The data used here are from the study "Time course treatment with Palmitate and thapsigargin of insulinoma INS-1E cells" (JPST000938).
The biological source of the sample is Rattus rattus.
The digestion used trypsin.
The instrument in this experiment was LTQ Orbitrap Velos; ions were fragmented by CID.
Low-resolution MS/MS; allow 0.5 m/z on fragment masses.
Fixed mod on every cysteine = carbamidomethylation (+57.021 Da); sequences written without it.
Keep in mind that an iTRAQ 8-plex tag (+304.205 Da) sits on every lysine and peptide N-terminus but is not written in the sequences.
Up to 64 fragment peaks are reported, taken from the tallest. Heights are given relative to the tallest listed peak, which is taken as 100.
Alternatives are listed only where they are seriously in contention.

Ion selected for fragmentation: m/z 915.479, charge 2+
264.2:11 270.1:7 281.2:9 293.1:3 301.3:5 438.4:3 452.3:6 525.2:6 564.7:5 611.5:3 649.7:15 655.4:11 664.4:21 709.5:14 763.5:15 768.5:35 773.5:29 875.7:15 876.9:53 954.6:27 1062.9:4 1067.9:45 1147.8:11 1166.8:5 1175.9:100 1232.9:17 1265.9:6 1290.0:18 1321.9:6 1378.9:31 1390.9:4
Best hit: M(ox)IVVLGEIGGTEEY
Certainty: confident
Modifications: oxidation on M1
Chemical formula: C74[13C]7H132N17[15N]O27S
Monoisotopic mass: 1828.9435 Da
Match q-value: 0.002
Source protein: ATP-citrate synthase (Acly, P16638)
Protein positions: 711-724
Neutral mass: 1828.943 Da
Peptide ends: one end was not made by the enzyme
Order taken from the database: G6-E7, E12-Y14
Annotation: 655.4 (y6) | 768.5 (y7) | 954.6 (y9) | 1067.9 (y10) | 1166.8 (y11) | 1265.9 (y12) | 1378.9 (y13) | 452.3 (b1) | 664.4 (b3) | 763.5 (b4) | 876.9 (b5) | 1062.9 (b7) | 1175.9 (b8) | 1232.9 (b9) | 1290.0 (b10) | 1390.9 (b11) | 1147.8 (a8)